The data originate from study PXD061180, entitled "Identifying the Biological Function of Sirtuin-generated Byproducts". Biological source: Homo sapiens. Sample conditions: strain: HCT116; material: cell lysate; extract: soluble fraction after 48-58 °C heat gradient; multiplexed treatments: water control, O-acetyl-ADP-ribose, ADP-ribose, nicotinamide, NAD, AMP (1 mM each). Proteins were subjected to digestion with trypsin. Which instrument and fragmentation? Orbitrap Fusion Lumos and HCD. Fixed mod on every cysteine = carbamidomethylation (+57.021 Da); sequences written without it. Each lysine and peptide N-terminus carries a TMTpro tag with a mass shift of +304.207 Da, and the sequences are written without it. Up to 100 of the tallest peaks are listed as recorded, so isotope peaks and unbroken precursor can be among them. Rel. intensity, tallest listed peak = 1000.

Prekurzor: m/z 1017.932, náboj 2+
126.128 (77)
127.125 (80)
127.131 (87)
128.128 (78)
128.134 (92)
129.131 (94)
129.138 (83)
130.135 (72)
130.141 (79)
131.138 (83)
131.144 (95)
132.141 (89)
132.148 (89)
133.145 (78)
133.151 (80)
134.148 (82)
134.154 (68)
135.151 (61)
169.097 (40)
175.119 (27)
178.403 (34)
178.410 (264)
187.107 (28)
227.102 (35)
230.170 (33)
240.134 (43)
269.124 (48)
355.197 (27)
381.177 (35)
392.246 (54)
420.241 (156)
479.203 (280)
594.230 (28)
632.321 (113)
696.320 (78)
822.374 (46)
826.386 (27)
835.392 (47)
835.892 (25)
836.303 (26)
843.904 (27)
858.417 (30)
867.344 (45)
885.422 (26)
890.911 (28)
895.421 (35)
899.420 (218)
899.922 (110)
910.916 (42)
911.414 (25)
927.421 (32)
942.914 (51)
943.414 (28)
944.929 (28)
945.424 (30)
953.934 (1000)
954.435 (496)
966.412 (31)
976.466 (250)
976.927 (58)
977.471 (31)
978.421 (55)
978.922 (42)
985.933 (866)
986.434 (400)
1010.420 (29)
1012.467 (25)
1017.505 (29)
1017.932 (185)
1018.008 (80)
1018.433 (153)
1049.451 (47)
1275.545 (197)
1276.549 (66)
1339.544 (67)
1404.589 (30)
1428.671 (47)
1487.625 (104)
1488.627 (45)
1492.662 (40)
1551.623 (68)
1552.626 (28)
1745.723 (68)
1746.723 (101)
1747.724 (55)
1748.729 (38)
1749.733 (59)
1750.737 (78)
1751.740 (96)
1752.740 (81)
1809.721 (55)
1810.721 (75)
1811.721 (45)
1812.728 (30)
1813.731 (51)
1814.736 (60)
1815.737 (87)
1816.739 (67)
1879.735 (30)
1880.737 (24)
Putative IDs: {"DM(+15.99)EPEM(+15.99)VCIDSCGR": "fairly high"}
Theoretical neutral mass: 2033.8487 Da
Explained intensity: 48%
Bonds covered: 7 of 13
Neutral mass: 2033.849 Da
Peak annotations: 175.119 is y1, 479.203 is y4, 594.230 is y5, 867.344 is y7, 966.412 is y8, 1339.544 is y11, 420.241 is b1, 696.320 is b3, 1049.451 is y9-CH4SO, 1275.545 is y11-CH4SO, 1404.589 is y12-CH4SO, 1551.623 is y13-CH4SO, 632.321 is b3-CH4SO, 858.417 is b5-CH4SO, 1492.662 is b10-CH4SO, 392.246 is a1, 985.933 is precursor-CH4SO 2+, 1017.932 is precursor 2+, 126.128 is reporter ion, 127.125 is reporter ion, 127.131 is reporter ion, 128.128 is reporter ion, 128.134 is reporter ion, 129.131 is reporter ion, 129.138 is reporter ion, 130.135 is reporter ion, 130.141 is reporter ion, 131.138 is reporter ion, 131.144 is reporter ion, 132.141 is reporter ion, 132.148 is reporter ion, 133.145 is reporter ion, 133.151 is reporter ion, 134.148 is reporter ion, 134.154 is reporter ion, 135.151 is reporter ion, 986.434 is precursor-CH4SO 2+ 13C, 1018.433 is precursor 2+ 13C, 1276.549 is y11-CH4SO 13C, 1552.626 is y13-CH4SO 13C